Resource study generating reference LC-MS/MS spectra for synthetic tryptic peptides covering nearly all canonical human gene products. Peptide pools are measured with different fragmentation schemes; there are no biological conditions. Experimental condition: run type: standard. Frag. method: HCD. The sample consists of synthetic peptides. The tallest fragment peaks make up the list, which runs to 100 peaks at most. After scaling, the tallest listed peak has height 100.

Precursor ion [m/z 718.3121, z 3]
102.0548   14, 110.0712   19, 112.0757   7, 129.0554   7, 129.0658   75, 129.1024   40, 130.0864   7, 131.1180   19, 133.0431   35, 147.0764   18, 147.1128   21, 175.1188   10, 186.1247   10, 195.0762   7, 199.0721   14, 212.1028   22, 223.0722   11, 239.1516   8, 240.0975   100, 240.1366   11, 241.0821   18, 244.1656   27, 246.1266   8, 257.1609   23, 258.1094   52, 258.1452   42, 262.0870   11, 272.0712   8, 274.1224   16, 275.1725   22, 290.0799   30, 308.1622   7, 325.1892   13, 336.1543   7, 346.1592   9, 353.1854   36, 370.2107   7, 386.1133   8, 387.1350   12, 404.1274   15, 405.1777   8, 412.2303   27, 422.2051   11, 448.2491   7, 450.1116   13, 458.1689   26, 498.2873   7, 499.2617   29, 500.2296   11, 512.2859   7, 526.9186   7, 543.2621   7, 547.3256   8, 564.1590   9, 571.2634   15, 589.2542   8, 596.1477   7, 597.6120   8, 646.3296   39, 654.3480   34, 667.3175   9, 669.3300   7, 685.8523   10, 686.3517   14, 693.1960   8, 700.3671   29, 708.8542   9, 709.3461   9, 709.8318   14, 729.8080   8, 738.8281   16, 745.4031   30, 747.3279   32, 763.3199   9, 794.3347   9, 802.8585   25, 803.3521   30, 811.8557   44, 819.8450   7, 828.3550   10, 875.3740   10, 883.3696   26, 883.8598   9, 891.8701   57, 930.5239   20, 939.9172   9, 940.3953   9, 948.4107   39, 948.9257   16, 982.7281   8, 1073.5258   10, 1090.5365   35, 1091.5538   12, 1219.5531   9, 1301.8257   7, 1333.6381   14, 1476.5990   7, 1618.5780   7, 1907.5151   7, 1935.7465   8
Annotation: [(147.11, "y1"), (275.17, "y2"), (412.23, "y3"), (499.26, "y4"), (646.33, "y5"), (745.40, "y6"), (930.52, "y8"), (1090.54, "y9"), (1333.64, "y11"), (667.32, "y11++"), (747.33, "y12++"), (811.86, "y13++"), (891.87, "y14++"), (948.41, "y15++"), (258.11, "b2"), (129.10, "y1-H2O"), (130.09, "y1-NH3"), (257.16, "y2-H2O"), (258.15, "y2-NH3"), (1073.53, "y9-NH3"), (738.83, "y12-NH3++"), (802.86, "y13-H2O++"), (803.35, "y13-NH3++"), (883.37, "y14-NH3++"), (240.10, "b2-H2O"), (241.08, "b2-NH3"), (353.19, "b3-H2O"), (102.05, "a1"), (186.12, "int(GK)"), (246.13, "int(LC(cam)-CO)"), (262.09, "int(C(cam)E-CO)"), (272.07, "int(C(cam)E-H2O)"), (274.12, "int(LC(cam))"), (290.08, "int(C(cam)E)"), (450.11, "int(C(cam)EC(cam))"), (110.07, "imm(H)"), (133.04, "imm(C(cam))")]
Plausible peptides:
- EQLC(cam)EC(cam)NEC(cam)GKVFSHQK - 0.99
Modified residues: carbamidomethylation on C4, carbamidomethylation on C6 and carbamidomethylation on C9 | Elemental formula: C87H137N27O31S3 | Calculated mass: 2151.9136 Da | Precursor error: +0.4 ppm | Cleavages seen: 13 of 16 | Residues whose order the peaks leave open: E1-Q2, N7-E8, G10-K11